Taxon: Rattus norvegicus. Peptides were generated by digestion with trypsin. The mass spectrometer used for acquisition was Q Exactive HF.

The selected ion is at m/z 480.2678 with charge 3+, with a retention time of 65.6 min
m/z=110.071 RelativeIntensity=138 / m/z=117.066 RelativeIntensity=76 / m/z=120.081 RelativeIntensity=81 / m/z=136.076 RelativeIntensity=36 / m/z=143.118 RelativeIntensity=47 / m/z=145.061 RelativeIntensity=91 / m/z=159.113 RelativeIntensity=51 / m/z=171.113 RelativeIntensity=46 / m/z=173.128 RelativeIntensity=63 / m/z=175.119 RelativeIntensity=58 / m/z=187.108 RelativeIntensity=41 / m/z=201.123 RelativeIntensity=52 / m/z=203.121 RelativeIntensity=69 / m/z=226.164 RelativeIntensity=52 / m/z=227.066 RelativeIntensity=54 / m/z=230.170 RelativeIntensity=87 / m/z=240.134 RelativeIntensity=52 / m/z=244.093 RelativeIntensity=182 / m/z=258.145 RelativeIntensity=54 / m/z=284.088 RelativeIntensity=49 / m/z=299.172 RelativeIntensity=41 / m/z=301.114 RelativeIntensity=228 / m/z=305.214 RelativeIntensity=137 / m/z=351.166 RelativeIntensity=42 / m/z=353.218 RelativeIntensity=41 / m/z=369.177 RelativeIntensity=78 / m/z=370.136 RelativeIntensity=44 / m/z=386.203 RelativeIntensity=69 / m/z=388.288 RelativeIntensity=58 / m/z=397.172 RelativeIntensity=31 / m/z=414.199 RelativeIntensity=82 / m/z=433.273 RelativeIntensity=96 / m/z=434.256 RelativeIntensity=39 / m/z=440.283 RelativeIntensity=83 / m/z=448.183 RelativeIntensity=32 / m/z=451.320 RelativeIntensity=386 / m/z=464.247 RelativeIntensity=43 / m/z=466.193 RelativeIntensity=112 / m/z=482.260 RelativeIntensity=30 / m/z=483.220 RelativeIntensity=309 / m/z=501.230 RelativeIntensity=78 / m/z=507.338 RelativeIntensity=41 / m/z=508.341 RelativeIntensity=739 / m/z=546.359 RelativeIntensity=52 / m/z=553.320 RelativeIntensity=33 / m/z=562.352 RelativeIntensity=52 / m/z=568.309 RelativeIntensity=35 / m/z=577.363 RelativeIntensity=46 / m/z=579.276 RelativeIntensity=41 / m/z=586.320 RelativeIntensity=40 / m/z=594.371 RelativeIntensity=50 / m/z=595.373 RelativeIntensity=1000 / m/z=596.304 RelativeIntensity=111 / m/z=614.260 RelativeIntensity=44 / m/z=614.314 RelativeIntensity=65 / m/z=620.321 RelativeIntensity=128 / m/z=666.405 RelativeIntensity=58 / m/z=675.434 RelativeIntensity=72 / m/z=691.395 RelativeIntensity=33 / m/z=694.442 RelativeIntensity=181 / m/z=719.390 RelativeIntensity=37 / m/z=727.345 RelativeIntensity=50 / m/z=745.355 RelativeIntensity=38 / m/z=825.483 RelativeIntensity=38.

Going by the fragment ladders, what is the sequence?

With m/z 480.2678 and charge 3+, the precursor has a neutral mass of 1437.782 Da.

With water plus a proton (19.018) as the starting point, the y ladder from the C-terminus reads:
y1 451.320: +432.302 = K(+304.21)
y2 508.341: +57.021 = G
y3 595.373: +87.032 = S
y4 694.442: +99.069 = V
y5 825.483: +131.041 = M
Difference between MH+ and the last y ion: 613.31 = a gap (residues unknown)

b-ion ladder, read starting at the N-terminus, from a single proton (1.007):
b2 244.093: +243.086 = a gap, perhaps D + Q, or E + N, or G + W
b3 301.114: +57.021 = G
b4 414.199: +113.085 = L/I
b5 501.230: +87.031 = S
b6 614.314: +113.084 = L/I
b7 745.355: +131.041 = M

Partial sequence: {243.086}GLSLMVSGK[+304.2071]. L stands for leucine or isoleucine, which have the same mass.

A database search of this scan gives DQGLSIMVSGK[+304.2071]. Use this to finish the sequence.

Gap 243.086 -> DQ (243.086)
Total: 1437.782 Da calculated, 1437.782 Da from the precursor.

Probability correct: 99%
Peak assignments: y1 (451.320); y1 2+ (226.164); y2 (508.341); y3 (595.373); y4 (694.442); y5 (825.483); b2 (244.093); b3 (301.114); b4 (414.199); b5 (501.230); b6 (614.314); b7 (745.355); y3-H2O (577.363); b2-NH3 (227.066); b3-NH3 (284.088); b4-NH3 (397.172); b5-H2O (483.220); b6-H2O (596.304); b7-H2O (727.345); a4 (386.203); a6 (586.320); int SG-CO (117.066); int GL-CO (143.118); int SG (145.061); int VS-CO (159.113); int GL (171.113); int LS-CO (173.128); int VS (187.108); int LS (201.123); int GLS-H2O (240.134); int GLS (258.145); int QGL (299.172); whole tag (305.214)